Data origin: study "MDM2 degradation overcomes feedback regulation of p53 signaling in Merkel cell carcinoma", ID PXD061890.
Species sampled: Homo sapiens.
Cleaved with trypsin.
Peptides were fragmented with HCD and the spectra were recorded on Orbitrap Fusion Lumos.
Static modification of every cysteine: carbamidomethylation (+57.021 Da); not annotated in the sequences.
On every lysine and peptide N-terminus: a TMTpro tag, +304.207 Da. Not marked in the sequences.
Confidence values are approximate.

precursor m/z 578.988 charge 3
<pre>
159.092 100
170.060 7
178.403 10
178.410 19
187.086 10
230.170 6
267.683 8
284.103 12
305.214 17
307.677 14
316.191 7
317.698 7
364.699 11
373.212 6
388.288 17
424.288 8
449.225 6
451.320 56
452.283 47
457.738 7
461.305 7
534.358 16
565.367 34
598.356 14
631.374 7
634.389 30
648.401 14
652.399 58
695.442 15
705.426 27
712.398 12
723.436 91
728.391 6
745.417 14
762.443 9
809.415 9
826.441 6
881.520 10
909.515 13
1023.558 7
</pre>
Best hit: FISAWNNM[Oxidation]K
Estimated probability: 99%
PTMs: oxidation on M8 | Molecular formula: C67[13C]14H125N15[15N]4O20S | Bonds covered: 8 of 8 | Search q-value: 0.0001 | Protein match: Cysteine protease ATG4C (ATG4C, Q96DT6) | Location: 16-24 | Species: Homo sapiens | Neutral mass: 1733.942 Da
Peak labels:
* 159.092 = immonium W
* 305.214 = intact tag
* 424.288 = a1
* 451.320 = y1
* 452.283 = b1
* 534.358 = y2-64
* 565.367 = b2
* 598.356 = y2
* 634.389 = b3-18
* 648.401 = y3-64
* 652.399 = b3
* 695.442 = a4
* 705.426 = b4-18
* 712.398 = y3
* 723.436 = b4
* 762.443 = y4-64
* 809.415 = y4-17
* 826.441 = y4
* 881.520 = a5
* 909.515 = b5
* 1023.558 = b6